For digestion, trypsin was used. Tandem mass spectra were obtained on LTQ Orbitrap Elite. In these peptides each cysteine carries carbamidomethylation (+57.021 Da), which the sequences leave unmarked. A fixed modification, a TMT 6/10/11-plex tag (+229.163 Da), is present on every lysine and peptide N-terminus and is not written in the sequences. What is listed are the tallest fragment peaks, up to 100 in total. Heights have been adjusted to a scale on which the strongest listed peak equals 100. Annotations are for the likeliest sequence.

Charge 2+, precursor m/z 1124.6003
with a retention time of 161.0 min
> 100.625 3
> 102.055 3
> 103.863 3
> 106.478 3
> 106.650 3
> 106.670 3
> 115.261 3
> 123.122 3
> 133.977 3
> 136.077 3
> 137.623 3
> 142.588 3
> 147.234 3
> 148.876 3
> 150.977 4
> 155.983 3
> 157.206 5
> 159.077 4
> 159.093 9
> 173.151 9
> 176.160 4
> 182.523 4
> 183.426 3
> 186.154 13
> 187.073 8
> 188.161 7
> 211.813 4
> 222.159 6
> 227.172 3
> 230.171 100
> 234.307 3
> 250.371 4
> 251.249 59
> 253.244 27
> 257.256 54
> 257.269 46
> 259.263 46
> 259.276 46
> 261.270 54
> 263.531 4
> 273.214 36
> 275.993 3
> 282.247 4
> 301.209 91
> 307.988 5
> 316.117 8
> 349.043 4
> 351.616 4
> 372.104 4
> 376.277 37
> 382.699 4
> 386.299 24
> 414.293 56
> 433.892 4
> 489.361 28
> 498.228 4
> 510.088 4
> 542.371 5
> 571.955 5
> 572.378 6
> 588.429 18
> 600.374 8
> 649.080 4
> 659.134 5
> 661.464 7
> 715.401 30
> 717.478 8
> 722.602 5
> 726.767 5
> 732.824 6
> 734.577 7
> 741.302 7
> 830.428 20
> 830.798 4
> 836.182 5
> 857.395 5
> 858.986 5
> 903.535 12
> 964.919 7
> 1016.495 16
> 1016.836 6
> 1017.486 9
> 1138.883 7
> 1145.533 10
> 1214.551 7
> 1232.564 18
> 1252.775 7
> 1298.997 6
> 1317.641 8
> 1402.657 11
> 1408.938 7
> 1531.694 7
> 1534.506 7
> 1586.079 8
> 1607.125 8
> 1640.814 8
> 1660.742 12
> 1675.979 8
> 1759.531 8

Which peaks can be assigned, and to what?
m/z 376.277: y1 +K
m/z 489.361: y2 +L
m/z 588.429: y3 +V
m/z 717.478: y4 +E
m/z 903.535: y6 +GE
m/z 301.209: b1 +A
m/z 414.293: b2 +I
m/z 600.374: b3 +W
m/z 715.401: b4 +D
m/z 830.428: b5 +D
m/z 1016.495: b7 +GE
m/z 1145.533: b8 +E
m/z 1232.564: b9 +S
m/z 1402.657: b11 +LG
m/z 1660.742: b13 +EE
m/z 1214.551: b9-H2O
m/z 273.214: a1
m/z 386.299: a2
m/z 572.378: a3
m/z 316.117: internal GEE
m/z 102.055: imm(E)
m/z 159.093: imm(W)
m/z 230.171: cleaved tag

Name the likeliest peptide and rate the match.
AIWDDGEESLGEEVLK
Confidence: 0.90

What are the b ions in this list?
b1, b2, b3, b4, b5, b7, b8, b9, b11 and b13.

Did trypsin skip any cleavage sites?
The peptide contains none.

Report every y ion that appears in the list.
y1, y2, y3, y4 and y6.

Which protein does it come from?
26S proteasome regulatory subunit T5 (MGAL_10B045249, A0A8B6BI87), residues 8 to 23.